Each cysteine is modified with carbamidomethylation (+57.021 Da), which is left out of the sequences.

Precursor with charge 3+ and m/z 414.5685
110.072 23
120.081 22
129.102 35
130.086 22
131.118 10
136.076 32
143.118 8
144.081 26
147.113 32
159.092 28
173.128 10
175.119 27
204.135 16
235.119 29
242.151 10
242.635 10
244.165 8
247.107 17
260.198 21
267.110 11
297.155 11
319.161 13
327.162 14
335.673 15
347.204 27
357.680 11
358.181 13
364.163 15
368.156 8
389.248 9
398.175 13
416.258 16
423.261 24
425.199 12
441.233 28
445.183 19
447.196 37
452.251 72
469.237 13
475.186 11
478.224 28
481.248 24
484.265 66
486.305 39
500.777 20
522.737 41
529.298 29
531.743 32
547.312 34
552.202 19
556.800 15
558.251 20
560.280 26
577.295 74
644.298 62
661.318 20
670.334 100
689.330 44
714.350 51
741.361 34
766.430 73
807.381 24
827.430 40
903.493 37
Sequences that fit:
- IQPHETIYLK (prob. 0.99)
Error: +1.7 ppm; Share of listed intensity explained: 29%; Backbone bonds with an ion: 6 of 9; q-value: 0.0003; Source protein: Glucose-6-phosphate 1-dehydrogenase (PPAR00522_LOCUS2316, A0A7S0UPM6); Measured neutral mass: 1240.684 Da; Order not fixed by the main ion series: I1-Q2, E5-I7
Peaks accounted for:
110.072  immonium H
129.102  y1-H2O
130.086  y1-NH3
136.076  immonium Y
147.113  y1
242.151  b2
260.198  y2
364.163  internal PHE
368.156  internal HET
423.261  y3
452.251  y7²⁺
500.777  y8²⁺
689.330  b6-NH3
741.361  internal PHETIY
766.430  y6
903.493  y7

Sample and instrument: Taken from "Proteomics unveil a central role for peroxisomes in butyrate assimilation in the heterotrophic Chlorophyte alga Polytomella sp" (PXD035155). The material is from Polytomella sp. SAG 198.80. Recorded for this sample: strain: SAG 198.80; material: cells; medium: HBP medium with butyrate (1 gC/L); time: exponential growth phase. Cleavage enzyme: trypsin. MS/MS acquired on Q Exactive HF.